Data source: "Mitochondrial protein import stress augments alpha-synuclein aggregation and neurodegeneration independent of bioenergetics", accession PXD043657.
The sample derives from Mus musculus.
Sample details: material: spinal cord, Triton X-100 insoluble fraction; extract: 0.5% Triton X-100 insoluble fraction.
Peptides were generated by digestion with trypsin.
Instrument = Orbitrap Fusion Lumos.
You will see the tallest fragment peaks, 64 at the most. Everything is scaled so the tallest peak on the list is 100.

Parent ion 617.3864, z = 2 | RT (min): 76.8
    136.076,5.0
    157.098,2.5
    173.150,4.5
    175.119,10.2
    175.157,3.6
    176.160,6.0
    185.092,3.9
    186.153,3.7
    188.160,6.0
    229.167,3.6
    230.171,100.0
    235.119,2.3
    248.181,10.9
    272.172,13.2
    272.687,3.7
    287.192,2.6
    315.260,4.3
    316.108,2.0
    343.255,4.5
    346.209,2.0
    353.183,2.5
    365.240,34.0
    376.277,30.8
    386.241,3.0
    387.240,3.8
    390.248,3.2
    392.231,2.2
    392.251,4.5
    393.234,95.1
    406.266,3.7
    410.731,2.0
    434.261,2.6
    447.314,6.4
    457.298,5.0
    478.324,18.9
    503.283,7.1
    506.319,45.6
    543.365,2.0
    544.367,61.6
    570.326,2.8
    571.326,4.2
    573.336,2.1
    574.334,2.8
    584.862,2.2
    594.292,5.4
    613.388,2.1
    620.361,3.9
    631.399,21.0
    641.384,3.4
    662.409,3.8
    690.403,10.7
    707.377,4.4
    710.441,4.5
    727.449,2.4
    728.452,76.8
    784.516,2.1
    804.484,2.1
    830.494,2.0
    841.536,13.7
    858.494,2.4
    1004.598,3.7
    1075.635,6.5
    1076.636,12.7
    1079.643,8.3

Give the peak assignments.
136.076 -> Imm-Y | 157.098 -> int. PS-CO | 185.092 -> int. PS | 230.171 -> whole tag | 353.183 -> int. PSPA | 365.240 -> a1 | 376.277 -> y1 | 393.234 -> b1 | 447.314 -> y2 | 478.324 -> a2 | 506.319 -> b2 | 544.367 -> y3 | 613.388 -> y4-H2O | 631.399 -> y4 | 662.409 -> a4 | 690.403 -> b4 | 710.441 -> y5-H2O | 728.452 -> y5 | 830.494 -> a6 | 841.536 -> y6 | 858.494 -> b6

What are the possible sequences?
(tmt)-YLPSPAK(tmt) (high)

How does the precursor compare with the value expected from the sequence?
The m/z calculates to 617.3840, so the error is +3.9 ppm.